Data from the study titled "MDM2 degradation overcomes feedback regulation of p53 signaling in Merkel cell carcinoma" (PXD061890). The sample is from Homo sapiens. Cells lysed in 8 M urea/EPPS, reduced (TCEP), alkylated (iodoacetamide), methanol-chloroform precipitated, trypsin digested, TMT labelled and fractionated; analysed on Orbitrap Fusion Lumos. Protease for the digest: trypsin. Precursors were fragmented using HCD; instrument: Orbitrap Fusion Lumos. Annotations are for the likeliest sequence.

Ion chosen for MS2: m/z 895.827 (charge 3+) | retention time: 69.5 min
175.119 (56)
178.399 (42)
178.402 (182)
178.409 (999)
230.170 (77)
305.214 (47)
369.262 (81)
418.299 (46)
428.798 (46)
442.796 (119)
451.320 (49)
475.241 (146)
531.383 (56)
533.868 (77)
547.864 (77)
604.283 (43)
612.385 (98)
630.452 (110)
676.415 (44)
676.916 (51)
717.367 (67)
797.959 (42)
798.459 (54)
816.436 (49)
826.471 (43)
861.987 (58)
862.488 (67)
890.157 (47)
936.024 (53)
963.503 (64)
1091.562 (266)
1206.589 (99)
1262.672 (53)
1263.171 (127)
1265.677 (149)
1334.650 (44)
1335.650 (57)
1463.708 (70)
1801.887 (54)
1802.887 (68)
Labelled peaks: y1 at 175.119; whole tag at 305.214; b1^2 at 369.262; b2^2 at 442.796; y4 at 475.241; b4^2 at 547.864; y5 at 604.283; b5^2 at 612.385; b6^2 at 676.415; b6^2 iso1 at 676.916; y6 at 717.367; b8^2 at 797.959; b8^2 iso1 at 798.459; y7 at 816.436; b9^2 at 826.471; b10^2 at 861.987; b10^2 iso1 at 862.488; precursor-NH3^3 at 890.157; y8 at 963.503; y10 at 1091.562; y11 at 1206.589; y12 at 1334.650; y12 iso1 at 1335.650; y16 at 1801.887; y16 iso1 at 1802.887
Proposed sequence: [+304.2071]-K[+304.2071]FPIEQQDGAFVLEGWGR [0.99]
Elemental formula: C112[13C]14H191N27[15N]4O33 | Theoretical neutral mass: 2684.4572 Da | Matched intensity: 46% | Bonds covered: 14 of 17 | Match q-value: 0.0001 | Protein match: Non-receptor tyrosine-protein kinase TYK2 (TYK2, P29597) | Protein positions: 504-521 | Precursor neutral mass: 2684.459 Da | Residues the ladder does not order: P3-I4, G15-G17